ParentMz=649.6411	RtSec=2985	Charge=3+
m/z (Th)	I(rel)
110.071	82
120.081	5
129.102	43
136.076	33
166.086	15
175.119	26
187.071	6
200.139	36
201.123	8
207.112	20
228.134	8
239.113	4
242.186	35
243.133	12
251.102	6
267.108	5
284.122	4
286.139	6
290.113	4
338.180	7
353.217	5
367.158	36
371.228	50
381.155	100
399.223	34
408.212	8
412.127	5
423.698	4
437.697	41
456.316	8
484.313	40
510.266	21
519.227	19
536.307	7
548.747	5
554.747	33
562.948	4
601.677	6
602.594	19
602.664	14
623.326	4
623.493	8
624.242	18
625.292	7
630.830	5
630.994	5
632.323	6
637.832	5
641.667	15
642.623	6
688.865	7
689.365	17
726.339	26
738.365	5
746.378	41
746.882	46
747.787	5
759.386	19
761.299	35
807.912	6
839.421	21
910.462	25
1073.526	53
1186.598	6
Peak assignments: y1 +R (175.119) | y2 +Y (338.180) | y4 +TA (510.266) | y5 +D (625.292) | y6 +T (726.339) | y7 +I (839.421) | y8 +A (910.462) | y9 +Y (1073.526) | y10 +I (1186.598) | y13²⁺ +PPH (759.386) | b2 +HE (267.108) | b5 +M(+31.99)PP (624.242) | b6 +H (761.299) | b6²⁺ (381.155) | b7²⁺ +I (437.697) | b8²⁺ +Y (519.227) | b9²⁺ +A (554.747) | b3-H2O (412.127) | a2 (239.113) | imm H (110.071) | imm Y (136.076)
What it could be: {"HEM(+31.99)PPHIYAITDTAYR": "90%"}
Calculated monoisotopic mass: 1945.8992 Da
Cleavages seen: 12 of 15
Protein match: Myosin-9 (Myh9, Q8VDD5)
Protein's organism: Mus musculus
Measured neutral mass: 1945.901 Da
Residues the ladder does not order: H1-E2, T13-A14

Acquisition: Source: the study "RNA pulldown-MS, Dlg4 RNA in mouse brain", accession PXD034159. Source organism: Mus musculus. Recorded for this sample: material: brain lysate; extract: RNA pulldown eluate (biotin elution). The protein sample was treated with trypsin for digestion. Acquisition was done on Q Exactive HF.